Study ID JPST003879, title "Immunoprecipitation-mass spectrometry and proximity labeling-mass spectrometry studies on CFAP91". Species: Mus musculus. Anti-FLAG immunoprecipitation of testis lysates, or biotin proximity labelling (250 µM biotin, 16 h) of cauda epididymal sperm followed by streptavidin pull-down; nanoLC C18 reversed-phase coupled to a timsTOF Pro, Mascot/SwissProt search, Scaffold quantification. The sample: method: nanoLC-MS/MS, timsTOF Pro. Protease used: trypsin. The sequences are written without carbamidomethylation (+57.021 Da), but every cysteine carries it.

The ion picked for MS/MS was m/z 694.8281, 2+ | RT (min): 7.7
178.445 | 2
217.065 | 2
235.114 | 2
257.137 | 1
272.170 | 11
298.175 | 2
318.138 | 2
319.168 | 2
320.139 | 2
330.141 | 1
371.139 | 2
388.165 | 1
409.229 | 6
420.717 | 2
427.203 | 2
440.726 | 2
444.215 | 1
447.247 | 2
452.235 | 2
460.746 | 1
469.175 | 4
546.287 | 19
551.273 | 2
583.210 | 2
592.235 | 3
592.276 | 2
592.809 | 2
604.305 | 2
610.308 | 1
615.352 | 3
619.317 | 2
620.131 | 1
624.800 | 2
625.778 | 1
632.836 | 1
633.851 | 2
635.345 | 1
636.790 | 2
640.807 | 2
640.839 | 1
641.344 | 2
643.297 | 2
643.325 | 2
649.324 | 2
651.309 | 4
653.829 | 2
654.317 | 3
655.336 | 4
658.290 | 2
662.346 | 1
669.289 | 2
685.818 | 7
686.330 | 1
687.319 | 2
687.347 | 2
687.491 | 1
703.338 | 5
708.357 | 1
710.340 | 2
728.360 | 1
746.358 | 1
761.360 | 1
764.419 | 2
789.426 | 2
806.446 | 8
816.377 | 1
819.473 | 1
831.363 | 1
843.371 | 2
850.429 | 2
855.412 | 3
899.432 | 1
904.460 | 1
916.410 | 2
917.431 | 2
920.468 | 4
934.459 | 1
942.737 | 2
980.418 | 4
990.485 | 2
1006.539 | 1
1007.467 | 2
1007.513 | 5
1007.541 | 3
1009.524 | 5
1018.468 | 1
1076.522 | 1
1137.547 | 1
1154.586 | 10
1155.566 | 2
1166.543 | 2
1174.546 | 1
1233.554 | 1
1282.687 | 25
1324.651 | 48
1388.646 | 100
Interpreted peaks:
  217.065 b2-H2O
  272.170 y2
  409.229 y3
  452.235 y7-NH3++
  460.746 y7++
  469.175 b4
  546.287 y4
  583.210 b5
  619.317 y10-CH4SO++
  651.309 y10++
  685.818 p-H2O++
  686.330 p-NH3++
  789.426 y6-NH3
  806.446 y6
  843.371 b7
  920.468 y7
  980.418 b8
  990.485 y8-NH3
  1007.513 y8
  1137.547 y9-NH3
  1154.586 y9
  1388.646 p
Candidate: SM(+15.99)FSNLFHHPR, 99%
Formula: C62H89N19O16S
Theoretical neutral mass: 1387.6455 Da
Precursor mass error: -2.8 ppm
Share of listed intensity explained: 49%
Protein match: Cilia- and flagella-associated protein 91 (Cfap91, Q8BRC6)
Protein positions: 74-84
Measured neutral mass: 1387.642 Da
Residues the ladder does not order: L6-F7, P10-R11